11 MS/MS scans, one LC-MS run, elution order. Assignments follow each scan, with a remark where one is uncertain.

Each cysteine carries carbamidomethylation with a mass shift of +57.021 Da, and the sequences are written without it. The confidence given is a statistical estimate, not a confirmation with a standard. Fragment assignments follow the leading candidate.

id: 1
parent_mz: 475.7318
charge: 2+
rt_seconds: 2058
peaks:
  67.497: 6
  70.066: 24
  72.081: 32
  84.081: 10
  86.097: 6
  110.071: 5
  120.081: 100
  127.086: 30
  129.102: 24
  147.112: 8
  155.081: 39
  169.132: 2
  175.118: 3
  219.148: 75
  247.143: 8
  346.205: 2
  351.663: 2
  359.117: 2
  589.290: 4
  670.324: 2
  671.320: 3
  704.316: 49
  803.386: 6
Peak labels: F immonium (120.081), a2 (219.148), y6 (704.316), V immonium (72.081), y1-H2O (129.102), K-NH3 immonium (84.081), y1 (147.112), b2 (247.143), y7 (803.386), y5 (589.290), internal DQD (359.117), y3 (346.205)
First choice: FVDQDAQK
Probability: 0.99
Monoisotopic mass: 949.4505 Da; Taxon: Pseudomonas putida

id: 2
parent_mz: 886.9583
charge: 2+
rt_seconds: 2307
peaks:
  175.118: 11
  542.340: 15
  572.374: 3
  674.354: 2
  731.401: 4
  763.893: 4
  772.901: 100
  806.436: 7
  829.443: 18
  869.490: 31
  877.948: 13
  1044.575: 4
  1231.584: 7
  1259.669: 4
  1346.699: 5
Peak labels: y16++ (772.901), y17++ (829.443), y5 (542.340), parent-H2O++ (877.948), y1 (175.118), b13 (1231.584), y14 (1346.699), y13 (1259.669), y10 (1044.575), y16-H2O++ (763.893)
First choice: DLPTSGSASASKEPAAKR
Probability: 0.90
Monoisotopic mass: 1771.9064 Da; Taxon: Pseudomonas putida

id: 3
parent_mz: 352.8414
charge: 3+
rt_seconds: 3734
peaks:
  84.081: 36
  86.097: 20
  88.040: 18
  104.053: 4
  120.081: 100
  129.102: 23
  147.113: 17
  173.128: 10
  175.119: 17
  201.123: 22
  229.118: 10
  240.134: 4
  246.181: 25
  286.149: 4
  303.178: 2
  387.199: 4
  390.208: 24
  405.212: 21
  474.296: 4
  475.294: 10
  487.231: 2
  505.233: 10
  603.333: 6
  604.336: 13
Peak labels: F immonium (120.081), K-NH3 immonium (84.081), y3 (390.208), b3 (405.212), D immonium (88.040), y1 (175.119), y4 (505.233), b2-H2O (240.134), y2-NH3 (286.149), b3-H2O (387.199), y2 (303.178), y4-H2O (487.231)
First choice: KEFFDSQR
Probability: 0.99
Monoisotopic mass: 1055.5036 Da; Taxon: Pseudomonas putida

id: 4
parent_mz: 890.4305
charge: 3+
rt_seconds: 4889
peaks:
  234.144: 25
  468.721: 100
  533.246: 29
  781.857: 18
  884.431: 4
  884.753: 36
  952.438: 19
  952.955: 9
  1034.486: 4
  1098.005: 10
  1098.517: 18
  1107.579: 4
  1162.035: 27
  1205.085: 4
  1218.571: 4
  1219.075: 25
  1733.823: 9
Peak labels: b8++ (468.721), parent-NH3+++ (884.753), b9++ (533.246), b20++ (1162.035), y2 (234.144), b17++ (952.438), b14++ (781.857), b19++ (1098.005), y15 (1733.823), y9 (1107.579), b21++ (1218.571), parent-H2O+++ (884.431)
First choice: RRGHNEADEPNGTQPLMYQQISK
Probability: 0.90
Monoisotopic mass: 2668.2776 Da; Taxon: Pseudomonas putida

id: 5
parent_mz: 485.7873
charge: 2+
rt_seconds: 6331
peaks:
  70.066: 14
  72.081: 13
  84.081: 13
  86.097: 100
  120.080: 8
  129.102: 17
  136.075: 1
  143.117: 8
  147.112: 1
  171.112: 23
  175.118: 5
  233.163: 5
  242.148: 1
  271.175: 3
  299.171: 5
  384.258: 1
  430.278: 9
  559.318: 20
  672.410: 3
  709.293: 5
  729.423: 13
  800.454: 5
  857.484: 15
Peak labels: L/I immonium (86.097), b2 (171.112), y5 (559.318), y9 (857.484), y7 (729.423), y4 (430.278), a2 (143.117), y1 (175.118), y8 (800.454), b4 (299.171), a4 (271.175), y6 (672.410), b3 (242.148)
First choice: LGAGIEAIAR
Probability: 0.99
Monoisotopic mass: 969.5607 Da; Taxon: Pseudomonas putida

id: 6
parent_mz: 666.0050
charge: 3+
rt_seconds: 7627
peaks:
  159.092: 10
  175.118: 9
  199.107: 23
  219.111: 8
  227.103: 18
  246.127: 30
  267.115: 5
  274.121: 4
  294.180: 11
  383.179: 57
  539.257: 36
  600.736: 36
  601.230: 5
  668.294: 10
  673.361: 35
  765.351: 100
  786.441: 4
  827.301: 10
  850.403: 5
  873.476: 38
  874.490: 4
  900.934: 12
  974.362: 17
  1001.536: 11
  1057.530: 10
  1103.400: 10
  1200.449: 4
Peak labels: y7 (873.476), y5 (673.361), y8 (1001.536), y1 (175.118), y6 (786.441)
First choice: LSHEIEQSAQSIQQLER
Probability: 0.90
Monoisotopic mass: 1995.0021 Da; Taxon: Pseudomonas putida

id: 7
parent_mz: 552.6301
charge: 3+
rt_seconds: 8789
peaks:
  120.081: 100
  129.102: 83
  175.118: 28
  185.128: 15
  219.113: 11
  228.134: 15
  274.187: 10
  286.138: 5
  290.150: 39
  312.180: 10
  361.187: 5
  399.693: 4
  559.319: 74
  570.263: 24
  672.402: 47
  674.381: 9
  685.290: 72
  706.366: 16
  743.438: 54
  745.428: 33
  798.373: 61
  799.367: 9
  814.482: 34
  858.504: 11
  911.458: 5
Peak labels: F immonium (120.081), y5 (685.290), y6 (798.373), b7 (745.428), y1 (175.118), y4 (570.263), internal LA (185.128), b8 (858.504), y2 (312.180), b6 (674.381), y7 (911.458), internal DLG (286.138), y6++ (399.693)
First choice: FKDLGLAIIDEEHR
Probability: 0.99
Monoisotopic mass: 1654.8679 Da; Taxon: Pseudomonas putida
Likely co-fragmented peptide: AAFAALGVEVR/2 at m/z 552.31, with y2 (274.187), b3 (290.150), b4 (361.187), y5 (559.319), y6 (672.402), y7 (743.438), y8 (814.482)

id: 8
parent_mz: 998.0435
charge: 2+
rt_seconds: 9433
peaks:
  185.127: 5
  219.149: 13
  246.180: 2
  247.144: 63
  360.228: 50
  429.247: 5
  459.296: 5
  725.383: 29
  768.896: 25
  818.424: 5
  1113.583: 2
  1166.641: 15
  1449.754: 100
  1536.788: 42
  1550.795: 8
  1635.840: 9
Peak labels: y14 (1449.754), b2 (247.144), b3 (360.228), y15 (1536.788), y14++ (725.383), y15++ (768.896), y11 (1166.641), a2 (219.149), y16 (1635.840), y16++ (818.424), b4 (459.296), y2 (246.180)
First choice: VFIVSPADGATVDKTFTVK
Probability: 0.90
Monoisotopic mass: 1994.0724 Da; Taxon: Pseudomonas putida

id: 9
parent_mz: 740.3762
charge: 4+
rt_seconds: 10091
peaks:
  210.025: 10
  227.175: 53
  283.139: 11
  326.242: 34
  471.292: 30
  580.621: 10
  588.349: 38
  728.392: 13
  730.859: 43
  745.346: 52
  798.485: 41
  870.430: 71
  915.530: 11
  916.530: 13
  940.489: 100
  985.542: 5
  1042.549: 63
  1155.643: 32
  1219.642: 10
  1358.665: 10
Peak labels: y16++ (870.430), y6 (745.346), b8 (798.485), b6 (588.349), internal PNA (283.139), y16+++ (580.621), b11 (1219.642), y12 (1358.665)
First choice: FKLAGAPLYEEPNAVAIEKGDPEWDAK
Probability: 0.60
Likely co-fragmented peptide: LLVLGGSLGAEPLNK/2 at m/z 740.94, with b2 (227.175), b3 (326.242), y4 (471.292), y7 (728.392), y11 (1042.549)

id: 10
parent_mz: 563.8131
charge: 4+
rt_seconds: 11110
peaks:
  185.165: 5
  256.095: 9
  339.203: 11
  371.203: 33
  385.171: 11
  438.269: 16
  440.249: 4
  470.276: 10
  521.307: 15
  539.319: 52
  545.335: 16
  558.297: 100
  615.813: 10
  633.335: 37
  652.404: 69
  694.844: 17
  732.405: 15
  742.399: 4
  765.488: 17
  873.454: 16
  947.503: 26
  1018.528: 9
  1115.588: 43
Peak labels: y10++ (558.297), b7 (652.404), b6 (539.319), y10 (1115.588), y5 (633.335), y3 (371.203), y8 (947.503), y13++ (694.844), b8 (765.488), internal PGLAV (438.269), b6-H2O (521.307), y6 (732.405), internal PGLA (339.203), internal TDPA (385.171), y11++ (615.813), y4 (470.276), y9 (1018.528), b5 (440.249)
First choice: TPGLAVILVGTDPASQVYVSHK
Probability: 0.99
Monoisotopic mass: 2251.2212 Da; Taxon: Pseudomonas putida

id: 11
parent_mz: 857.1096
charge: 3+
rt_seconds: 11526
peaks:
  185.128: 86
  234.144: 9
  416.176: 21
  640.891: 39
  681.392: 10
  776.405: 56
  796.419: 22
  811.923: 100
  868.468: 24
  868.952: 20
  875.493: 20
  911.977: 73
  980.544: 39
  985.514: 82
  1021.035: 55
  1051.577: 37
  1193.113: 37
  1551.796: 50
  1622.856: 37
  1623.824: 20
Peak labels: y17++ (811.923), b2 (185.128), y20++ (985.514), y19++ (911.977), y16++ (776.405), y21++ (1021.035), y16 (1551.796), y9 (980.544), y17 (1622.856), y25++ (1193.113), y10 (1051.577), y18++ (868.468), y7 (796.419), y6 (681.392), y2 (234.144)
First choice: AIADSAAFSIAGGGDTLAAIDKYGVSK
Probability: 0.90
Monoisotopic mass: 2568.3071 Da; Taxon: Pseudomonas putida

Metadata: The material is from Pseudomonas putida KT2440. Proteins were subjected to digestion with trypsin. The experiment used LTQ Orbitrap XL as its mass spectrometer.